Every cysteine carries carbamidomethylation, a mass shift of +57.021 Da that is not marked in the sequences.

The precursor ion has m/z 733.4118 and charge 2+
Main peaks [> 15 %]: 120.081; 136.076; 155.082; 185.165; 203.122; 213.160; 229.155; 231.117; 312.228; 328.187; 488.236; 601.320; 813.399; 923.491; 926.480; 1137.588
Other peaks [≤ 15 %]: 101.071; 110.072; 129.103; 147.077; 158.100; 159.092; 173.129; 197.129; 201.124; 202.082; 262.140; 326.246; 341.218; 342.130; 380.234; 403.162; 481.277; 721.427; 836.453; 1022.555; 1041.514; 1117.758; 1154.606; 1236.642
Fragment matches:
mz,ion
262.140,y2
488.236,y4
601.320,y5
813.399,y7
926.480,y8
1041.514,y9
213.160,b2
312.228,b3
129.103,y1-H2O
1236.642,y11-NH3
185.165,a2
328.187,internal VLD
342.130,internal PED
Candidate: LVVLDLPDLPEDK, 0.99
Monoisotopic mass: 1464.8076 Da
Intensity explained: 50%
Source protein: Hypoxia up-regulated protein 1 (HYOU1, Q9Y4L1)
Residues: 703-715
Protein's organism: Homo sapiens
Peptide ends: one end was not made by the enzyme
Residues whose order the peaks leave open: L1-V2, P7-D8, P10-E11, D12-K13

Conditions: Taxonomy: Homo sapiens. Conditions of this sample: material: brain microvessels; extract: tryptic peptides (FASP). The protease here was trypsin. Acquired on Q Exactive HF with HCD.